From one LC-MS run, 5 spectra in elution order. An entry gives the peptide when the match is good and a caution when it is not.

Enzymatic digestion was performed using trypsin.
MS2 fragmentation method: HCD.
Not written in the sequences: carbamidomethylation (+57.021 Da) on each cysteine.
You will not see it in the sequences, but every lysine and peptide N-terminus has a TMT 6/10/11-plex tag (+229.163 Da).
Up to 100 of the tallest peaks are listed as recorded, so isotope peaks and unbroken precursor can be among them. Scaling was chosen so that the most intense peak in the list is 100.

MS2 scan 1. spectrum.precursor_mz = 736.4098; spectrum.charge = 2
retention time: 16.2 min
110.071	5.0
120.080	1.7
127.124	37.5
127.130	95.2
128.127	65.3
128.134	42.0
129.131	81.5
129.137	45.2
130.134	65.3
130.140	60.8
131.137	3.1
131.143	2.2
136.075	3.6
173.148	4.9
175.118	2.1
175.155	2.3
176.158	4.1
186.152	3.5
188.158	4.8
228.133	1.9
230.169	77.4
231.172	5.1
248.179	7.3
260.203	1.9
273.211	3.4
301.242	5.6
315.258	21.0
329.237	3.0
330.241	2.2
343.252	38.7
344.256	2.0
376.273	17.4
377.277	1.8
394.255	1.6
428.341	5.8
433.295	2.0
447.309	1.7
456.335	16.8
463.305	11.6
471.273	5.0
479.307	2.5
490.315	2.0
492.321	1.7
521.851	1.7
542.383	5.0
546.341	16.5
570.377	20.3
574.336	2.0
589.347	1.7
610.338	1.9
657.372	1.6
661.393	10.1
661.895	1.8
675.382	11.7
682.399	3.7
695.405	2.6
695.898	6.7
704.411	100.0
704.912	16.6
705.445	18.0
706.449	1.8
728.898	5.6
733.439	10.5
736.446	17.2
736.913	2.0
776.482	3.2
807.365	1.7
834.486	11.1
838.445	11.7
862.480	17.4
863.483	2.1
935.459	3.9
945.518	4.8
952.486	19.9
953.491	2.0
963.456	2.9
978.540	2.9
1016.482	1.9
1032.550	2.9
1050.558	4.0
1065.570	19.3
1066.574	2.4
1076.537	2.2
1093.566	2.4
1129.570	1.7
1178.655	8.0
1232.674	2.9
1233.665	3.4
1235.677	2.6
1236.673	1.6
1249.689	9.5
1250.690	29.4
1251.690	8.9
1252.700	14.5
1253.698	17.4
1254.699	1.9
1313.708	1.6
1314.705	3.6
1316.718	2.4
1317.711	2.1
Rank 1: LINYEM[Oxidation]SK, probability 0.99
Calculated mass: 1470.8158 Da
Matched peaks: 704.411 (precursor-CH4SO++); 127.130 (reporter ion); 129.131 (reporter ion); 230.169 (cleaved tag); 128.127 (reporter ion); 130.134 (reporter ion); 130.140 (reporter ion); 129.137 (reporter ion); 128.134 (reporter ion); 343.252 (b1); 127.124 (reporter ion); 315.258 (a1); 570.377 (b3); 952.486 (y6-CH4SO); 1065.570 (y7-CH4SO); 705.445 (a4); 376.273 (y1); 862.480 (b5); 456.335 (b2); 704.912 (precursor-CH4SO++ M+1); 546.341 (y3-CH4SO); 838.445 (y5-CH4SO); 675.382 (y4-CH4SO); 463.305 (y2); 834.486 (a5); 733.439 (b4); 428.341 (a2); 231.172 (cleaved tag M+1); 542.383 (a3); 945.518 (b6-CH4SO); 136.075 (immonium Y); 131.137 (reporter ion); 1032.550 (b7-CH4SO); 1066.574 (y7-CH4SO M+1); 131.143 (reporter ion); 863.483 (b5 M+1); 953.491 (y6-CH4SO M+1); 344.256 (b1 M+1); 1016.482 (y6); 610.338 (y3); 706.449 (a4 M+1); 377.277 (y1 M+1); 1129.570 (y7)

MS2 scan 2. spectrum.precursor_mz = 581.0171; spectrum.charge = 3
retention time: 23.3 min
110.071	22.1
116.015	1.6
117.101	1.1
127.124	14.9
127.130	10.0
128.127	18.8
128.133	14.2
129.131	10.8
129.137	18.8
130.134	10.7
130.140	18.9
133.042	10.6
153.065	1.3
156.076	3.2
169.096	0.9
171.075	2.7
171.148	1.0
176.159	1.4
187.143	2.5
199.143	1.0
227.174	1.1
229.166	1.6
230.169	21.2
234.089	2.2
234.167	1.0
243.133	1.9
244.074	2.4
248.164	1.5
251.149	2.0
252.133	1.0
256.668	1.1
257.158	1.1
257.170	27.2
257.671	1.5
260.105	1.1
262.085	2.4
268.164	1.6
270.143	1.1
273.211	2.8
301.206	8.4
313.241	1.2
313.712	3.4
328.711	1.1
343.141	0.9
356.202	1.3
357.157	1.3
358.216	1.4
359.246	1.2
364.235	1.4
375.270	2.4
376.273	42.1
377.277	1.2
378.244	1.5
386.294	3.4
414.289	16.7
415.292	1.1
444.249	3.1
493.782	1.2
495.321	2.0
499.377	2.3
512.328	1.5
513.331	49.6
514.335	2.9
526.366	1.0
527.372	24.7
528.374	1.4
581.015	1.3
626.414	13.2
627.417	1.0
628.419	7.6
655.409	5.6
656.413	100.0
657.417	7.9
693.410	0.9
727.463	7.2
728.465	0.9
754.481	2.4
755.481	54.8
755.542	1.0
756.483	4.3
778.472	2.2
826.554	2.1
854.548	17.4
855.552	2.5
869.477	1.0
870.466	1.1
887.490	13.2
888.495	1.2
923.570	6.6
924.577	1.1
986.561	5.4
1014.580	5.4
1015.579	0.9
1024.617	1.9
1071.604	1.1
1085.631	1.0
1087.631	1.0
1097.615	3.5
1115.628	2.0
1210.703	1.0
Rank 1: ALLEVVCTLHK, probability 0.99
Calculated mass: 1740.0374 Da
Matched peaks: 656.413 (b4); 755.481 (b5); 513.331 (y2); 376.273 (y1); 257.170 (y2++); 527.372 (b3); 110.071 (immonium H); 230.169 (cleaved tag); 130.140 (reporter ion); 129.137 (reporter ion); 128.127 (reporter ion); 854.548 (b6); 414.289 (b2); 127.124 (reporter ion); 128.133 (reporter ion); 887.490 (y5); 626.414 (y3); 129.131 (reporter ion); 130.134 (reporter ion); 133.042 (immonium C(cam)); 127.130 (reporter ion); 301.206 (b1); 657.417 (b4 M+1); 628.419 (a4); 727.463 (y4); 1014.580 (b7); 986.561 (y6); 756.483 (b5 M+1); 1097.615 (b8-H2O); 313.712 (y3++); 386.294 (a2); 444.249 (y5++); 514.335 (y2 M+1); 273.211 (a1); 855.552 (b6 M+1); 262.085 (internal CT); 244.074 (internal CT-H2O); 499.377 (a3); 234.089 (internal CT-CO); 826.554 (a6); 495.321 (y2-H2O); 251.149 (internal LH); 1115.628 (b8); 243.133 (internal LE); 257.671 (y2++ M+1); 364.235 (y4++); 528.374 (b3 M+1); 581.015 (precursor+++); 493.782 (y6++); 359.246 (y1-NH3); 377.277 (y1 M+1); 888.495 (y5 M+1); 870.466 (y5-NH3); 415.292 (b2 M+1); 260.105 (internal VC); 227.174 (internal LL); 869.477 (y5-H2O); 171.148 (internal VV-CO); 627.417 (y3 M+1); 1210.703 (b9-H2O); 1085.631 (y7); 199.143 (internal VV); 1087.631 (a8); 1015.579 (b7 M+1); 728.465 (y4 M+1)

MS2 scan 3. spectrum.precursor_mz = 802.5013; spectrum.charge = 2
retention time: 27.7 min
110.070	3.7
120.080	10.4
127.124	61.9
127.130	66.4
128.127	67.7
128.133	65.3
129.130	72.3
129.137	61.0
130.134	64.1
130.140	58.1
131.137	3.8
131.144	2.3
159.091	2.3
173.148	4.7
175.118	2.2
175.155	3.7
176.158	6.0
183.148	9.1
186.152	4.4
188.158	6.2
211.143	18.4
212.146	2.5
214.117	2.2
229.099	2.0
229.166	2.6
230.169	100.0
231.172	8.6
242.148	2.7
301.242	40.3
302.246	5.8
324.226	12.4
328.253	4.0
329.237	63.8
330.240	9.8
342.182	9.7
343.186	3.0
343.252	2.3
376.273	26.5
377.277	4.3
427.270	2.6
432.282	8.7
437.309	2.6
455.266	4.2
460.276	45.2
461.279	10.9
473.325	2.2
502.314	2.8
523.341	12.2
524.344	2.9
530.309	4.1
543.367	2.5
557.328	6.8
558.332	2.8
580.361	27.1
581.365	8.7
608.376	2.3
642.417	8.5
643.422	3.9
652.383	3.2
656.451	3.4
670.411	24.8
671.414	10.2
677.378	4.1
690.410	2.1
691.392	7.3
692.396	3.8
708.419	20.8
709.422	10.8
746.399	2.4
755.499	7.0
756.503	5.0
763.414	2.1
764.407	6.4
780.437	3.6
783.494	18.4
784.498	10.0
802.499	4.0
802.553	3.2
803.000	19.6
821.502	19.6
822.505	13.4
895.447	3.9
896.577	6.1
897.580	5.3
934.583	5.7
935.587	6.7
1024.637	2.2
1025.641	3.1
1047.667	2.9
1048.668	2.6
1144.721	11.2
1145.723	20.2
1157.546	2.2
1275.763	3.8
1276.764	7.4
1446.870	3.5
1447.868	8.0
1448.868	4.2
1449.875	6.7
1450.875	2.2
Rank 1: VMPLIIQGFK, probability 0.99
Calculated mass: 1602.9937 Da
Matched peaks: 230.169 (cleaved tag); 129.130 (reporter ion); 128.127 (reporter ion); 127.130 (reporter ion); 128.133 (reporter ion); 130.134 (reporter ion); 329.237 (b1); 127.124 (reporter ion); 129.137 (reporter ion); 130.140 (reporter ion); 460.276 (b2); 301.242 (a1); 580.361 (y3); 376.273 (y1); 670.411 (b4); 708.419 (y4); 821.502 (y5); 211.143 (internal PL); 783.494 (b5); 822.505 (y5 M+1); 324.226 (internal PLI); 523.341 (y2); 1144.721 (y8); 461.279 (b2 M+1); 709.422 (y4 M+1); 120.080 (immonium F); 671.414 (b4 M+1); 784.498 (b5 M+1); 330.240 (b1 M+1); 342.182 (internal MPL); 183.148 (internal PL-CO); 581.365 (y3 M+1); 432.282 (a2); 231.172 (cleaved tag M+1); 642.417 (a4); 691.392 (y4-NH3); 755.499 (a5); 557.328 (b3); 935.587 (y6 M+1); 896.577 (b6); 302.246 (a1 M+1); 934.583 (y6); 897.580 (b6 M+1); 756.503 (a5 M+1); 377.277 (y1 M+1); 455.266 (internal MPLI); 802.499 (precursor++); 643.422 (a4 M+1); 692.396 (y4-NH3 M+1); 131.137 (reporter ion); 1275.763 (y9); 343.186 (internal MPL M+1); 1047.667 (y7); 524.344 (y2 M+1); 558.332 (b3 M+1); 242.148 (internal IQ); 1048.668 (y7 M+1); 437.309 (internal PLII); 212.146 (internal PL M+1); 131.144 (reporter ion); 1024.637 (b7); 690.410 (y4-H2O); 229.099 (internal MP)

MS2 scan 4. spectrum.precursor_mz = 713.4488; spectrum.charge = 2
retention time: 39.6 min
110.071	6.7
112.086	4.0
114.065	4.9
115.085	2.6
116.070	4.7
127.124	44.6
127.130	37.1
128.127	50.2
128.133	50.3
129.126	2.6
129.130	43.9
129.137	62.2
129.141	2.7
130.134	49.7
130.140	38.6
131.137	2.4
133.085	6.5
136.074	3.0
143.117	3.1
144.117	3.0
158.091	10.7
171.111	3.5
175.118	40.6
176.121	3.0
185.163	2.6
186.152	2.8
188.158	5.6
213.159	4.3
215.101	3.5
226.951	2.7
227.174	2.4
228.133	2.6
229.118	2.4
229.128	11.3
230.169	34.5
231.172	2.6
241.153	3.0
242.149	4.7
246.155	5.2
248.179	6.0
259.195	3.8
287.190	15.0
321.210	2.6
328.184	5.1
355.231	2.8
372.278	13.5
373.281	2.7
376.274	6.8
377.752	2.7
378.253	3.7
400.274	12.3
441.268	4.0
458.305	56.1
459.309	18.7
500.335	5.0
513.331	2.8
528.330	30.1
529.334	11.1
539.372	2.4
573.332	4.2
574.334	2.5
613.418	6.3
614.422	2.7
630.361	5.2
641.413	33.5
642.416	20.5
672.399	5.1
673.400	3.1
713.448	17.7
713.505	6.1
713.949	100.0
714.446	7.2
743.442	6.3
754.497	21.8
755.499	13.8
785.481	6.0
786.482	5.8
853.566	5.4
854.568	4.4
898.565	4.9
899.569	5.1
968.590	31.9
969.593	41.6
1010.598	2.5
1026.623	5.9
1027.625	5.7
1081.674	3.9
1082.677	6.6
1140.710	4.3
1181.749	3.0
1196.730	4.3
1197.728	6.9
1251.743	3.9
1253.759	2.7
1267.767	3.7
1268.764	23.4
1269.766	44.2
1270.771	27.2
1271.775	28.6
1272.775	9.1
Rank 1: GLQLLVDLVAR, probability 0.99
Calculated mass: 1424.8918 Da
Matched peaks: 129.137 (reporter ion); 458.305 (y4); 128.133 (reporter ion); 128.127 (reporter ion); 130.134 (reporter ion); 127.124 (reporter ion); 129.130 (reporter ion); 175.118 (y1); 130.140 (reporter ion); 127.130 (reporter ion); 230.169 (cleaved tag); 641.413 (b4); 968.590 (b7); 528.330 (b3); 754.497 (b5); 642.416 (b4 M+1); 459.309 (y4 M+1); 713.448 (precursor++); 287.190 (b1); 755.499 (b5 M+1); 372.278 (a2); 400.274 (b2); 229.128 (y2-NH3); 529.334 (b3 M+1); 158.091 (y1-NH3); 613.418 (a4); 785.481 (y7); 1026.623 (y9); 786.482 (y7 M+1); 1027.625 (y9 M+1); 853.566 (b6); 246.155 (y2); 899.569 (y8 M+1); 328.184 (internal LVD); 672.399 (y6); 500.335 (a3); 898.565 (y8); 242.149 (internal LQ); 854.568 (b6 M+1); 213.159 (internal LV); 573.332 (y5); 441.268 (internal LLVD); 112.086 (immonium R-NH3); 1081.674 (b8); 259.195 (a1); 171.111 (internal VA); 215.101 (internal VD); 673.400 (y6 M+1); 143.117 (internal VA-CO); 176.121 (y1 M+1); 355.231 (internal LQL); 614.422 (a4 M+1); 373.281 (a2 M+1); 129.141 (reporter ion); 185.163 (internal LV-CO); 231.172 (cleaved tag M+1); 129.126 (reporter ion); 574.334 (y5 M+1); 227.174 (internal LL); 229.118 (internal DL); 131.137 (reporter ion)

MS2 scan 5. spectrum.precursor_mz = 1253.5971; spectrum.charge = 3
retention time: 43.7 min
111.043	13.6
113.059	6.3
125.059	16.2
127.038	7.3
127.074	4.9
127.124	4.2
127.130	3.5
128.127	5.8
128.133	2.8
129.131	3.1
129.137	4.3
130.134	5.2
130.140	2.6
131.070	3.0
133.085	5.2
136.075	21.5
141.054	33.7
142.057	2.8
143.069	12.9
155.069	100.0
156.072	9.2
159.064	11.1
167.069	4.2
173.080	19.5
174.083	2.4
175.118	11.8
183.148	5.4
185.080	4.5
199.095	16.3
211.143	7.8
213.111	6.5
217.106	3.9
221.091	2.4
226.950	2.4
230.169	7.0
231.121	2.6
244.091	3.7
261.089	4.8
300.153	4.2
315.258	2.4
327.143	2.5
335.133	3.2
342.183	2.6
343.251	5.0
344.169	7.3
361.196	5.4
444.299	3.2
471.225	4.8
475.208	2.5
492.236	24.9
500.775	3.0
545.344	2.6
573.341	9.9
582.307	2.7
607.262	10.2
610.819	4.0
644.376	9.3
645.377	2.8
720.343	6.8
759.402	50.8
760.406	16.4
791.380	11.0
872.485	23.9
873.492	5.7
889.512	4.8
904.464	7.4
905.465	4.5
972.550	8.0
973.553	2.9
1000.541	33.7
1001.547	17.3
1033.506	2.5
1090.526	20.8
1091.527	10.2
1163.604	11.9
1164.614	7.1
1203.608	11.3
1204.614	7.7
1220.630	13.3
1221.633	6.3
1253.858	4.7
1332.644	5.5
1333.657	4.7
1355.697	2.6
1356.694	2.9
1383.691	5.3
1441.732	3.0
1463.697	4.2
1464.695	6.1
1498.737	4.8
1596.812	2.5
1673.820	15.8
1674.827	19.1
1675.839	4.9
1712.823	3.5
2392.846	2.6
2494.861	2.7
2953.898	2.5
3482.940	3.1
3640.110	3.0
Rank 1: LTEADIQYGYGGVDMNEPLMEIGELALDMWR, probability 0.50; LTEADLQYGYGGVDMNEPLMEIGELALDMWR, probability 0.50
Matched peaks (best match): 759.402 (b5); 1000.541 (b7); 492.236 (y3); 872.485 (b6); 136.075 (immonium Y); 1090.526 (y9); 1674.827 (y14 M+1); 1001.547 (b7 M+1); 760.406 (b5 M+1); 1673.820 (y14); 1220.630 (b9); 1163.604 (b8); 175.118 (y1); 1203.608 (y10); 791.380 (y6); 607.262 (y4); 1091.527 (y9 M+1); 573.341 (b3); 644.376 (b4); 972.550 (a7); 211.143 (internal PL); 1204.614 (y10 M+1); 904.464 (y7); 344.169 (y2-NH3); 1164.614 (b8 M+1); 230.169 (cleaved tag); 720.343 (y5); 1221.633 (b9 M+1); 1464.695 (y12 M+1); 128.127 (reporter ion); 873.492 (b6 M+1); 1332.644 (y11); 361.196 (y2); 183.148 (internal PL-CO); 1383.691 (b10); 130.134 (reporter ion); 343.251 (b1); 1675.839 (y14 M+2); 261.089 (internal ME); 471.225 (internal EPLM); 1333.657 (y11 M+1); 905.465 (y7 M+1); 129.137 (reporter ion); 127.124 (reporter ion); 300.153 (internal ADI); 1463.697 (y12); 244.091 (internal NE); 127.130 (reporter ion); 444.299 (b2); 335.133 (internal GYGG); 129.131 (reporter ion); 973.553 (a7 M+1); 1356.694 (a10 M+1); 645.377 (b4 M+1); 128.133 (reporter ion); 545.344 (a3); 342.183 (internal PLM); 1355.697 (a10); 130.140 (reporter ion); 1033.506 (y8); 1596.812 (b13); 475.208 (y3-NH3); 221.091 (internal YG); 315.258 (a1)